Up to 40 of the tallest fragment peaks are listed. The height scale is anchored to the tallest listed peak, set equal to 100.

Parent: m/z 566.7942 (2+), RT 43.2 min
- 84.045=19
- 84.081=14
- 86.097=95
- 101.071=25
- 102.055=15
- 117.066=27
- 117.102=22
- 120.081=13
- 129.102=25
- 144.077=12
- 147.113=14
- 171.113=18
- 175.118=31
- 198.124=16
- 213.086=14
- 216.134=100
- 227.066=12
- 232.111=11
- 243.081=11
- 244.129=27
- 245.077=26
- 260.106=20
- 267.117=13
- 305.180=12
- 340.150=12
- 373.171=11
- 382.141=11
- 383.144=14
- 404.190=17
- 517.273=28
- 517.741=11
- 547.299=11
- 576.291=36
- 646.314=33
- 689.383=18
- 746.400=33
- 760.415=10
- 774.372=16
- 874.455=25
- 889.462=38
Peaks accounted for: 147.113 y1+; 305.180 y3+; 689.383 y7+; 760.415 y8+; 889.462 y9+; 244.129 b2+; 373.171 b3+; 129.102 y1-H2O+; 117.066 a1+; 216.134 a2+; 84.045 immonium E-H2O; 84.081 immonium K-NH3; 86.097 immonium L/I; 102.055 immonium E
Shortlist:
  (+57.02)-SVEAAAELSAK | low
Measured neutral mass: 1131.574 Da

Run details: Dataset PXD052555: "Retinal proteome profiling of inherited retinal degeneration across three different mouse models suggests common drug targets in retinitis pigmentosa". Species of origin: Mus musculus. Recorded for this sample: material: retina; genotype: wild type; health: healthy; time: postnatal day 38; setting: dark rearing to postnatal day 28, then cyclic light rearing for 9 days; sex: male. Proteolysis: trypsin. Instrument used: Q Exactive. Fragmentation used: HCD.